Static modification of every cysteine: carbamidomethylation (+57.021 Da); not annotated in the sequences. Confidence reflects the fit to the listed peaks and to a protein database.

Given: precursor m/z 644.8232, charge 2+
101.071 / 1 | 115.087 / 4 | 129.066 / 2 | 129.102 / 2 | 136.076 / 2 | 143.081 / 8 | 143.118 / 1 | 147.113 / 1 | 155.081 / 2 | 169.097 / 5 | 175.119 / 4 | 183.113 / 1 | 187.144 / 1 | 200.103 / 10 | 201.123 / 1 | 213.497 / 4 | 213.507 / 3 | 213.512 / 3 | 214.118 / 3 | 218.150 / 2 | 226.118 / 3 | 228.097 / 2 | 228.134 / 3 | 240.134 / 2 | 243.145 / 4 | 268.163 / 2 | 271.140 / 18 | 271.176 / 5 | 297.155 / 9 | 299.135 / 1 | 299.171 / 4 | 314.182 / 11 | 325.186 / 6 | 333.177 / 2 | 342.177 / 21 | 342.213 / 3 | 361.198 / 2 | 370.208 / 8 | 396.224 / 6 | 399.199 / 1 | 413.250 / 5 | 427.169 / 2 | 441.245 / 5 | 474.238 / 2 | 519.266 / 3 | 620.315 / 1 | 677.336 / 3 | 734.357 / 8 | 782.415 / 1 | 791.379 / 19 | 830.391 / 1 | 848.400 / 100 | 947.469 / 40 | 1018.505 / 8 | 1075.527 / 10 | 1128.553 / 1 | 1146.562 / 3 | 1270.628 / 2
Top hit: AAAGAVGGGGTSAWR
How sure: secure, 99%
Other possibilities: none
Calculated monoisotopic mass: 1287.6320 Da
Precursor mass error: -0.1 ppm
Bonds covered: 12 of 14
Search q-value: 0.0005
Source protein: Zinc finger CCCH-type antiviral protein 1-like (ZC3HAV1L, Q96H79)
Organism: Homo sapiens
Precursor neutral mass: 1287.632 Da
Peptide ends: one end was not made by the enzyme
Identified fragments:
ion	m/z
int(AG-CO)	101.071
a2	115.087
int(AG)	129.066
b2	143.081
y1	175.119
int(AAG)	200.103
b3	214.118
int(GAV)	228.134
a4	243.145
b4	271.140
int(AGAV)	299.171
a5	314.182
b5	342.177
y2	361.198
a6	413.250
b6	441.245
y10++	474.238
y4	519.266
y5	620.315
y6	677.336
y7	734.357
y8	791.379
y9-H2O	830.391
y9	848.400
y10	947.469
y11	1018.505
y12	1075.527
y13-H2O	1128.553
y13	1146.562

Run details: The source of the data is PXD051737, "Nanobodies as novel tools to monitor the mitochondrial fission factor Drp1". Sample: Homo sapiens. The sample was digested using trypsin. Instrument used: Q Exactive HF. Fragments with a clear isotope pattern were recalculated as singly charged ions.